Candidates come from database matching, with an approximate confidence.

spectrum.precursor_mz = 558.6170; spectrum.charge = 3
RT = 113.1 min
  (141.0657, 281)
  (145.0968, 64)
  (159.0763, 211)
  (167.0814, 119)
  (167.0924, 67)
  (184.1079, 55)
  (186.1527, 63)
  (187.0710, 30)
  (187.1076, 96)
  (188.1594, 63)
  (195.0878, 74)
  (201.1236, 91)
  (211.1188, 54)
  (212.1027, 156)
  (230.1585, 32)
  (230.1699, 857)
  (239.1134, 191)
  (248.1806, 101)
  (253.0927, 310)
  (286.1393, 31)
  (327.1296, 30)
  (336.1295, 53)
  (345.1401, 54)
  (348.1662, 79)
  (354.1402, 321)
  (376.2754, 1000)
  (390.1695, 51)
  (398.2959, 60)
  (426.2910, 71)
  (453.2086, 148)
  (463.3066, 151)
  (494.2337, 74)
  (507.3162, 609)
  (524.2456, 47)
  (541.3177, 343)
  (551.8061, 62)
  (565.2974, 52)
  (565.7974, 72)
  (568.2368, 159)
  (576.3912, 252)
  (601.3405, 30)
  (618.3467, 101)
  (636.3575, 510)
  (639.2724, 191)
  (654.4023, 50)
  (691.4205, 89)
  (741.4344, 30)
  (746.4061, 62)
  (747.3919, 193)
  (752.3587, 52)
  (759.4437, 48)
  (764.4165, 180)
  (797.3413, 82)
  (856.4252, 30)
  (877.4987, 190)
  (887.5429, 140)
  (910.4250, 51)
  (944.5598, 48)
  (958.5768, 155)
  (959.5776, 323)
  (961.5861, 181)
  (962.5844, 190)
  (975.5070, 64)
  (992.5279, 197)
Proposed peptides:
1. GTADVTHDLQEMK(tmt) (99%)
Molecular formula: C67[13C]4H117N18[15N]O25S | Precursor mass error: -0.1 ppm | Backbone bonds with an ion: 9 of 12 | Source protein: Solute carrier family 2, facilitated glucose transporter member 1 (SLC2A1, P11166) | Taxon: Homo sapiens | Observed mass: 1672.829 Da
Peak labels: b2-18 = 141.0657, b2 = 159.0763, int. AD = 187.0710, int. VT = 201.1236, int. TH-28 = 211.1188, b3-18 = 212.1027, tag ion = 230.1699, int. TH = 239.1134, int. HD = 253.0927, int. ADV = 286.1393, b4-18 = 327.1296, int. THD-18 = 336.1295, b4 = 345.1401, int. THD = 354.1402, y1 = 376.2754, b8-18^2+ = 390.1695, int. DVTH = 453.2086, int. HDLQ = 494.2337, y2 = 507.3162, y7^2+ = 565.2974, y7^2+ isotope = 565.7974, y3-18 = 618.3467, y3 = 636.3575, y4-18 = 746.4061, y4-17 = 747.3919, y4 = 764.4165, b8 = 797.3413, y5 = 877.4987, b9 = 910.4250, y6-17 = 975.5070, y6 = 992.5279

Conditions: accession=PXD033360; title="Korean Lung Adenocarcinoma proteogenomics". Sample organism: Homo sapiens. Experimental condition: material: lung tissue; clinical group: never-smoker lung adenocarcinoma without EGFR or ALK alteration; extract: tryptic peptides, high-pH reversed-phase fraction, global proteome; fraction: 6. Digestion: trypsin. MS2 spectra: HCD, acquired on Q Exactive.